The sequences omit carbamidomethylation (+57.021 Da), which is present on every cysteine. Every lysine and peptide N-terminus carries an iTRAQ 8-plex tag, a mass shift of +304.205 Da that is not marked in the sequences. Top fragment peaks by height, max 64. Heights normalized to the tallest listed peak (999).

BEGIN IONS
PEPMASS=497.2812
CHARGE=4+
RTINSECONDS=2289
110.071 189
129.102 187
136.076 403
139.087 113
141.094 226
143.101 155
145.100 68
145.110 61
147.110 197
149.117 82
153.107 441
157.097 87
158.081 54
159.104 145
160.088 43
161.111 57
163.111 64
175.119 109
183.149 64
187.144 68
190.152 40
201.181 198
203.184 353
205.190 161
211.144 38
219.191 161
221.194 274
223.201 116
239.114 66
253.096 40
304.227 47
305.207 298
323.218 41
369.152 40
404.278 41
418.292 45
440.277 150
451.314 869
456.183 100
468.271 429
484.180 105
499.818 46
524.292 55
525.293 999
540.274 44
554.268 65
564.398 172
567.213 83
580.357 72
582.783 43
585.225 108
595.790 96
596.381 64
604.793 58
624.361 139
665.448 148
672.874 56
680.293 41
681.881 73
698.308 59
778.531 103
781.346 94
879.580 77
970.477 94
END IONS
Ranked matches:
#1 YGVSGSDHTLTIK: 99%
Modifications: only the fixed ones
Chemical formula: C74[13C]14H144N22[15N]2O27
Theoretical neutral mass: 1985.1043 Da
Precursor error: -4.3 ppm
Matched intensity: 49%
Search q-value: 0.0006
Precursor neutral mass: 1985.096 Da
Explained peaks:
- 110.071: immonium H
- 129.102: int GV-CO
- 136.076: immonium Y
- 157.097: int GV
- 239.114: int HT
- 440.277: a1
- 451.314: y1
- 468.271: b1
- 499.818: y6-H2O²⁺
- 525.293: b2
- 554.268: b8²⁺
- 564.398: y2
- 595.790: b9-H2O²⁺
- 604.793: b9²⁺
- 624.361: b3
- 665.448: y3
- 672.874: y10-H2O²⁺
- 681.881: y10²⁺
- 778.531: y4
- 879.580: y5
- 970.477: b7

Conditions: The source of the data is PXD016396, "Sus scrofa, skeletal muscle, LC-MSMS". The biological material was derived from Sus scrofa domesticus. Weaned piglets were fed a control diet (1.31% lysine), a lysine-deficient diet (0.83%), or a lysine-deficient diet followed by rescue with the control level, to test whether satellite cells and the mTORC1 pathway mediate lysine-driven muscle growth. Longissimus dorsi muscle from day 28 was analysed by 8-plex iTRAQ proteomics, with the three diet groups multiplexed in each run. The sample: run type: fraction series; strain: Duroc x Landrace x Large White crossbred; material: longissimus dorsi skeletal muscle; multiplexed diets: control (1.31% lysine), lysine deficiency (0.83% lysine), lysine rescue, pooled reference; fraction: 14. For digestion, trypsin was used. Spectra were recorded on Orbitrap Fusion using HCD fragmentation.